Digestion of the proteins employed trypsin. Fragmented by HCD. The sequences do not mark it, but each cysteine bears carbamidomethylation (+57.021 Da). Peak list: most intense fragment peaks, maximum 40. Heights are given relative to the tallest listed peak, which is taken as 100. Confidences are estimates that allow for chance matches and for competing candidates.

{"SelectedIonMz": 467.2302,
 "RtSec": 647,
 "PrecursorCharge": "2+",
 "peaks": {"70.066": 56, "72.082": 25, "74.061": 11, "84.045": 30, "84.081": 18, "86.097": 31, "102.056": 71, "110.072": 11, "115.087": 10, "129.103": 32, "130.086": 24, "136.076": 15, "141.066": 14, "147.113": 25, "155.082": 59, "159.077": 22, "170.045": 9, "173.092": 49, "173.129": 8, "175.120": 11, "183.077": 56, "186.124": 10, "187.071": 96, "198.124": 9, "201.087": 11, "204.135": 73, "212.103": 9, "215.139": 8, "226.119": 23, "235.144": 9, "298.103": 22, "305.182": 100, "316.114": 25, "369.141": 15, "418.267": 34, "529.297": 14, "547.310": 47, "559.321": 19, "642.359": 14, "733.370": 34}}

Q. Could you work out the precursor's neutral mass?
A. The m/z less the proton mass (1.00728), all multiplied by 2, is 932.446 Da.

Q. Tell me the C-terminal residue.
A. Lysine, K.

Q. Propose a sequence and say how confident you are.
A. EAGEEITGK (confidence 99%)

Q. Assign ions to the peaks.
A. 147.113 y1, 204.135 y2, 305.182 y3, 418.267 y4, 547.310 y5, 733.370 y7, 201.087 b2, 129.103 y1-H2O, 130.086 y1-NH3, 186.124 y2-H2O, 529.297 y5-H2O, 183.077 b2-H2O, 369.141 b4-H2O, 102.056 a1, 173.092 a2, 141.066 int TG-H2O, 159.077 int TG, 187.071 int GE, 215.139 int IT, 298.103 int GEE-H2O, 316.114 int GEE, 74.061 immonium T, 84.045 immonium E-H2O, 84.081 immonium K-NH3, 86.097 immonium L/I